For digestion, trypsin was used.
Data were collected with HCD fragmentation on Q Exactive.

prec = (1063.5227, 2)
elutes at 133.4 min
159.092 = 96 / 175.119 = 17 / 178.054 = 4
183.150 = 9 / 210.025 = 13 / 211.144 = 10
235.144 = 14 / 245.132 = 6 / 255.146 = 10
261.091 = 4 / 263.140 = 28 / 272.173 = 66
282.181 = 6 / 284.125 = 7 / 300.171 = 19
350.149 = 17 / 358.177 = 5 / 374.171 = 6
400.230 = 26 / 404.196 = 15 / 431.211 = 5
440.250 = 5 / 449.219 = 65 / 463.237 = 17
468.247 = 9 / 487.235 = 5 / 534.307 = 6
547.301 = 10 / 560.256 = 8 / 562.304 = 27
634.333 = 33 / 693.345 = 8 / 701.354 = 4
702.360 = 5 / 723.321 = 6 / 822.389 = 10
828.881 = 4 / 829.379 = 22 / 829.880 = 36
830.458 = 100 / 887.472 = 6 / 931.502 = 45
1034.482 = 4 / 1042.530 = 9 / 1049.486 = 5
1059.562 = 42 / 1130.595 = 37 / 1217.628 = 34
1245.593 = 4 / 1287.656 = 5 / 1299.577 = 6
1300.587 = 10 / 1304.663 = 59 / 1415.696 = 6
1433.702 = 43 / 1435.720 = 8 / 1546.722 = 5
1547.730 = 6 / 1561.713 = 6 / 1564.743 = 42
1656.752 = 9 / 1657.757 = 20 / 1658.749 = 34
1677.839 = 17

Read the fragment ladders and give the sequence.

The precursor appears at m/z 1063.5227 with charge 2+; its neutral mass is 2125.031 Da.

Reading from the C-terminal end, the y series starts at water plus a proton (19.018):
y1 175.119: +156.101 = R
y2 272.173: +97.054 = P
y3 400.230: +128.057 = Q
y4 547.301: +147.071 = F
y5 634.333: +87.032 = S
y7 830.458: +196.125 = possibly P + V
y8 931.502: +101.044 = T
y9 1059.562: +128.060 = Q
y10 1130.595: +71.033 = A
y11 1217.628: +87.033 = S
y12 1304.663: +87.035 = S
y13 1433.702: +129.039 = E
y14 1564.743: +131.041 = M
y15 1677.839: +113.096 = L/I
From the last y ion up to MH+: 448.20 = an unassigned stretch

b ions read from the N-terminal end; the starting point is a proton (1.007):
b2 263.140: +262.133 = possibly V + Y
b3 449.219: +186.079 = W
b4 562.304: +113.085 = L/I
b5 693.345: +131.041 = M
b6 822.389: +129.044 = E

What the steps support is [262.133]WLMESSAQT[196.125]SFQPR; they leave the rest open. Read L as L or I.

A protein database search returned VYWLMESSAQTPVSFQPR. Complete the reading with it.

262.133 = VY (calculated 262.132)
196.125 = PV (calculated 196.121)
Calculated mass 2125.030 Da; observed 2125.031 Da.

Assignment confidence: confident, 99%
Labelled peaks: 159.09 -> imm(W) | 175.12 -> y1 | 235.14 -> a2 | 245.13 -> b2-H2O | 255.15 -> y2-NH3 | 261.09 -> int ME | 263.14 -> b2 | 272.17 -> y2 | 300.17 -> int WL | 350.15 -> int YW | 374.17 -> int SSAQ | 400.23 -> y3 | 431.21 -> b3-H2O | 449.22 -> b3 | 463.24 -> int YWL | 534.31 -> a4 | 547.30 -> y4 | 560.26 -> int WLME | 562.30 -> b4 | 634.33 -> y5 | 693.35 -> b5 | 822.39 -> b6 | 830.46 -> y7 | 931.50 -> y8 | 1042.53 -> y9-NH3 | 1049.49 -> b9-H2O | 1059.56 -> y9 | 1130.60 -> y10 | 1217.63 -> y11 | 1304.66 -> y12 | 1415.70 -> y13-H2O | 1433.70 -> y13 | 1546.72 -> y14-H2O | 1547.73 -> y14-NH3 | 1564.74 -> y14 | 1677.84 -> y15